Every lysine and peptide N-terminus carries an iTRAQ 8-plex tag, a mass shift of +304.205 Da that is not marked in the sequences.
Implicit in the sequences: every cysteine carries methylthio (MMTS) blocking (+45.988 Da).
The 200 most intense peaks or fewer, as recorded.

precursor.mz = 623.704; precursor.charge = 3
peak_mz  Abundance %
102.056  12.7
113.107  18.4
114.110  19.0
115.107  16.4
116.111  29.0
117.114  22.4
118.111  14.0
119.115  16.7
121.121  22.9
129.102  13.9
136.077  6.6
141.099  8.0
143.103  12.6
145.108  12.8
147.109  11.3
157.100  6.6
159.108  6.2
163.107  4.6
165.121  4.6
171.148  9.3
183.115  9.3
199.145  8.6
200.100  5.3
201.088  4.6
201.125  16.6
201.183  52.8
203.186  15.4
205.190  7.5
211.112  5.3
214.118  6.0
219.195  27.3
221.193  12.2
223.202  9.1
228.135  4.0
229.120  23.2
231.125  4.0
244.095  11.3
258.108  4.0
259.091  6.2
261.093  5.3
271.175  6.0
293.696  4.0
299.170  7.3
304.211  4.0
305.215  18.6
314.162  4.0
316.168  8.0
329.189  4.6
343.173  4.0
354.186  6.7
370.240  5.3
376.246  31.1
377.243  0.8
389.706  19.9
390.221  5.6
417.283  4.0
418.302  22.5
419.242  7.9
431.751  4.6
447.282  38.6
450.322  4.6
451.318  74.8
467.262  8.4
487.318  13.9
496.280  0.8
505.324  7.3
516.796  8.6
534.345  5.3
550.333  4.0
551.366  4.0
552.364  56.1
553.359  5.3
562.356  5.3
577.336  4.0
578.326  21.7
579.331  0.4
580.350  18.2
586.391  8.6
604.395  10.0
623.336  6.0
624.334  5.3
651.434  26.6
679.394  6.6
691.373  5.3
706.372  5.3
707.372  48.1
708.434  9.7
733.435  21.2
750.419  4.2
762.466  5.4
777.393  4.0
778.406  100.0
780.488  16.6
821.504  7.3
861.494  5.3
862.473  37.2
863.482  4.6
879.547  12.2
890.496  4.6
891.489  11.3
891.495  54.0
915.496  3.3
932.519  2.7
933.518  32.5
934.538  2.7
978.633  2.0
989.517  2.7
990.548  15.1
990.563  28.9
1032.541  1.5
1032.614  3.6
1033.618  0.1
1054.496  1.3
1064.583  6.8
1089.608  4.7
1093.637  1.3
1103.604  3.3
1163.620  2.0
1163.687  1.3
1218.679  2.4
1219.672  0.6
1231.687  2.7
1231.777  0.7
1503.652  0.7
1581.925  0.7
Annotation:
451.318	y1
552.364	y2
651.434	y3
780.488	y4
879.547	y5
376.246	b1
447.282	b2
578.326	b3
707.372	b4
778.406	b5
891.489	b6
990.563	b7
1089.608	b8
1218.679	b9
534.345	y2-H2O
762.466	y4-H2O
550.333	a3
102.056	imm(E)
305.215	cleaved tag
113.107	reporter
114.110	reporter
115.107	reporter
116.111	reporter
117.114	reporter
118.111	reporter
119.115	reporter
121.121	reporter
579.331	b3 isotope
1219.672	b9 isotope
Assignment: AAMEALVVEVTK
Confidence in the match: 99%
Mods: only the fixed ones | Cleavages seen: 11 of 11 | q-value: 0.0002 | Protein match: ATP-dependent RNA helicase A (DHX9, Q08211) | Taxon: Homo sapiens | Observed mass: 1868.090 Da | Order taken from the database: none

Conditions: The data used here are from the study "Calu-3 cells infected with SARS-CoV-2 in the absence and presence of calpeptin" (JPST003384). The sample is from Homo sapiens. The sample: strain: Calu-3; material: cells. Protein digestion was performed with trypsin. The measurements were made on TripleTOF 5600.